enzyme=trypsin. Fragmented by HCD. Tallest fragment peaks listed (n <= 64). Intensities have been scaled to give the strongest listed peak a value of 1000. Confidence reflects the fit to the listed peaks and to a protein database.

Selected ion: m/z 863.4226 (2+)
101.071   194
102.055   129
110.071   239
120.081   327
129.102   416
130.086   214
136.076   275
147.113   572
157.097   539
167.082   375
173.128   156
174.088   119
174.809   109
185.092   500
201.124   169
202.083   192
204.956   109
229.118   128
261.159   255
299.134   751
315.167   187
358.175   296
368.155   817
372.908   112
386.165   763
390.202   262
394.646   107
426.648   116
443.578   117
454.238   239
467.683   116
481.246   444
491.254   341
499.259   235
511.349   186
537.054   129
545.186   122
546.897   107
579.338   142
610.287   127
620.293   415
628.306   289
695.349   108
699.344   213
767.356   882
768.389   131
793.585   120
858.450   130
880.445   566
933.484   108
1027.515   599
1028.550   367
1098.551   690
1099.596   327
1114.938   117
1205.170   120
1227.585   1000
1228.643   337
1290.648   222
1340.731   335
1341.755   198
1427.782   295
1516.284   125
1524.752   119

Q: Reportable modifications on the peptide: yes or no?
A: Yep: acetylation on the N-terminus.

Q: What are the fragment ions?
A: 101.071 [imm(Q)], 102.055 [imm(E)], 120.081 [imm(F)], 129.102 [y1-H2O], 130.086 [y1-NH3], 147.113 [y1], 157.097 [a2], 167.082 [b2-H2O], 173.128 [internal SL-CO], 174.088 [internal NS-CO], 185.092 [b2], 201.124 [internal SL], 202.083 [internal NS], 261.159 [internal FI], 299.134 [b3], 315.167 [internal NSL], 358.175 [a4], 368.155 [b4-H2O], 386.165 [b4], 390.202 [y3], 481.246 [b5-H2O], 491.254 [y4], 499.259 [b5], 610.287 [b6-H2O], 620.293 [y5], 699.344 [b7], 767.356 [y6], 880.445 [y7], 1027.515 [y8], 1098.551 [y9], 1227.585 [y10]

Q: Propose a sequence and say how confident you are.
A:
1. [+42.0106]-AANSLEAFIFETQDK, 99%

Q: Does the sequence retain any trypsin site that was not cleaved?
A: No, none.

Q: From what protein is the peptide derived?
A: Hypoxia up-regulated protein 1 (HYOU1, Q9Y4L1), residues 739 to 753.